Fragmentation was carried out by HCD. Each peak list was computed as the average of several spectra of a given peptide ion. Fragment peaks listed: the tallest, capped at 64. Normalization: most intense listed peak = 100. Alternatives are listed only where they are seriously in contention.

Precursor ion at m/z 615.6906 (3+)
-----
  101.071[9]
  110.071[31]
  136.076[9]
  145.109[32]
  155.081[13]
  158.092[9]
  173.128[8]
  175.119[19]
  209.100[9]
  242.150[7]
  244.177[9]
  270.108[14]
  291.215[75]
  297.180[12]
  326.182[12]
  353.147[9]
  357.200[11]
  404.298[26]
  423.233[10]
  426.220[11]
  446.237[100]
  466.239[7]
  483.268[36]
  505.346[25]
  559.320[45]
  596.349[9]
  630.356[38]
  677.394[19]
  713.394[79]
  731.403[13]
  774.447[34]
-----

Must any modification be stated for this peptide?
Yes, the peptide has an iTRAQ 4-plex tag on the N-terminus and an iTRAQ 4-plex tag on K15.

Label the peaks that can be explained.
* 291.215 = y1 +K[+144.1021]
* 404.298 = y2 +L
* 505.346 = y3 +T
* 677.394 = y5 +GD
* 774.447 = y6 +P
* 244.177 = b1 +[+144.1021]-V
* 446.237 = b3 +SD
* 559.320 = b4 +I
* 630.356 = b5 +A
* 731.403 = b6 +T
* 713.394 = b6-H2O
* 155.081 = int(PG)
* 242.150 = int(LQ)
* 270.108 = int(PGD)
* 101.071 = Q immonium
* 145.109 = intact tag

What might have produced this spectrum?
[+144.1021]-VSDIATVLQPGDTLK[+144.1021]
Certainty: 99%

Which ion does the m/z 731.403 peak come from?
The identity of the m/z 731.403 peak is b6: the first 6 residues (VSDIAT), charge 1+.

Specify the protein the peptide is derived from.
Small ribosomal subunit protein bS1c (RPS1, Q93VC7), residues 300 to 314.

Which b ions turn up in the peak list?
b1, b3, b4, b5 and b6.